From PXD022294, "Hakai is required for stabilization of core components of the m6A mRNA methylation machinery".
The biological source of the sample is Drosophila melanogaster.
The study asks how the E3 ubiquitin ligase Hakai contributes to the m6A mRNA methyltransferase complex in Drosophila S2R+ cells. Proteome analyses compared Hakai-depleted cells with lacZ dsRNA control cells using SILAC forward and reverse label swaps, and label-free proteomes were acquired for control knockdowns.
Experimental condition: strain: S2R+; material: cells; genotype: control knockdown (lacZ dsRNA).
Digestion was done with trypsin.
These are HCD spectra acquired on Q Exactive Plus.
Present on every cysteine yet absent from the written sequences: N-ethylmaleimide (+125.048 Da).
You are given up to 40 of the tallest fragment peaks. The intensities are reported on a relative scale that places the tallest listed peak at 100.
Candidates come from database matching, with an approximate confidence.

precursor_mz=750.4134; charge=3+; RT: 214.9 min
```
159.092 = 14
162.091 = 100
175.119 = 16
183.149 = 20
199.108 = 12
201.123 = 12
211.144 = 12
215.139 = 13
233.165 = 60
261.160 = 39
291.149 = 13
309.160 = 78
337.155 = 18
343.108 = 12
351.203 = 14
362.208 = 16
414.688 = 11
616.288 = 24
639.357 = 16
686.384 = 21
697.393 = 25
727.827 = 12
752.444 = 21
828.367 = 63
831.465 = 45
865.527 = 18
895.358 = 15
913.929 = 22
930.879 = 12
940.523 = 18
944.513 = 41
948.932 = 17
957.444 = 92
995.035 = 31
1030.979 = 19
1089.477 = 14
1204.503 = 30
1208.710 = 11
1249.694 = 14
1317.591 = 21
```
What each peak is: 639.357: y6; 752.444: y7; 865.527: y8; 1208.710: y11; 831.465: y15²⁺; 944.513: y17²⁺; 995.035: y18²⁺; 261.160: b2; 362.208: b3; 233.165: a2
Candidates, best first: {"FITPEPDQLQ(+0.98)TLIINAVAHK": "80%", "other": "20%"}